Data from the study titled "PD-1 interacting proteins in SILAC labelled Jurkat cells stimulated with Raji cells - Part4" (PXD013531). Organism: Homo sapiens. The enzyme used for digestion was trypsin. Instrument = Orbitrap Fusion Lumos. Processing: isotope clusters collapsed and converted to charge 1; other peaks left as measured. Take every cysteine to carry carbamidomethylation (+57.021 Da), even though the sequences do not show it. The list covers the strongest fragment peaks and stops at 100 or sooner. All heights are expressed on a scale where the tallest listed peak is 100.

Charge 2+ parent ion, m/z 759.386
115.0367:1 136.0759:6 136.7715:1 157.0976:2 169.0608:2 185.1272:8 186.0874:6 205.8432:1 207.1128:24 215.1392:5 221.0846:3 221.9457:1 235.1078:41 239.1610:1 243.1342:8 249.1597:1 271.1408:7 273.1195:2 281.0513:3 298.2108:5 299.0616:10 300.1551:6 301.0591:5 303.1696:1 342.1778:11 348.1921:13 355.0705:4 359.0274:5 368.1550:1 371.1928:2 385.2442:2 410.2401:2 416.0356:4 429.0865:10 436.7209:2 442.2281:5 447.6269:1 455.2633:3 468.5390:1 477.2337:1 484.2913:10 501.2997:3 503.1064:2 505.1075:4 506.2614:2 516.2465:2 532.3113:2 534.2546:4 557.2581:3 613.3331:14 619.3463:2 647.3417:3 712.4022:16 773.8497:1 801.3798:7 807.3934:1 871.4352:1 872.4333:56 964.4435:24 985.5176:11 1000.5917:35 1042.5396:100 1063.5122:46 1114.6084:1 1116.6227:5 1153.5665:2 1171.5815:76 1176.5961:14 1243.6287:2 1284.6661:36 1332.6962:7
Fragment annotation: 136.08 [imm(Y)] | 157.10 [b2+] | 185.13 [y1+] | 271.14 [b3+] | 300.16 [y2+] | 342.18 [b4+] | 371.19 [y3+] | 442.23 [y4+] | 455.26 [b5+] | 557.26 [y5+] | 801.38 [y7+] | 964.44 [y8+] | 1063.51 [y9+] | 1176.60 [y10+]
Assignment: GVNAIVYMIDAADR[Label:13C(6)15N(4)] (almost certain, 99%)
PTMs: a heavy SILAC label on R14; Molecular formula: C59[13C]6H106N14[15N]4O21S; Calculated monoisotopic mass: 1516.7583 Da; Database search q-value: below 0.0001; Protein match: ADP-ribosylation factor-like protein 8B (ARL8B, Q9NVJ2); Organism: Homo sapiens; Order not shown by the fragments: G1-V2, M8-I9